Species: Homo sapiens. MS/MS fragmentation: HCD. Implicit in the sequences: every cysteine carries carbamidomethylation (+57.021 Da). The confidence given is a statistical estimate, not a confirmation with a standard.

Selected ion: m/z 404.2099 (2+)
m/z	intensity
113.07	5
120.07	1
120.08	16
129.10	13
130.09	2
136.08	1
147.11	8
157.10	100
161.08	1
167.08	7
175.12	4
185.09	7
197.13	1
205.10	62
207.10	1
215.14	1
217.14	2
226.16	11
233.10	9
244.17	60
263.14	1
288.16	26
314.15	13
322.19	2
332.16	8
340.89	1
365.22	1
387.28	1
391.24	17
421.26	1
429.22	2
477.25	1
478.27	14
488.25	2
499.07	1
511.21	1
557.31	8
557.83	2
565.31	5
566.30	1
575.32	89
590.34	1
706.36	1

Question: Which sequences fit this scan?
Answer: TMPSFPK
P(correct): 0.99

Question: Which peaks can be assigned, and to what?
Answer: y1 147.11; y2 244.17; y3 391.24; y4 478.27; y5 575.32; y5++ 288.16; y6 706.36; b2 233.10; y1-H2O 129.10; y1-NH3 130.09; y2-H2O 226.16; y5-H2O 557.31; a2 205.10; int PS-CO 157.10; int PS-H2O 167.08; int PS 185.09; int PSF-H2O 314.15; int PSF 332.16; int PSFP 429.22; Imm-F 120.08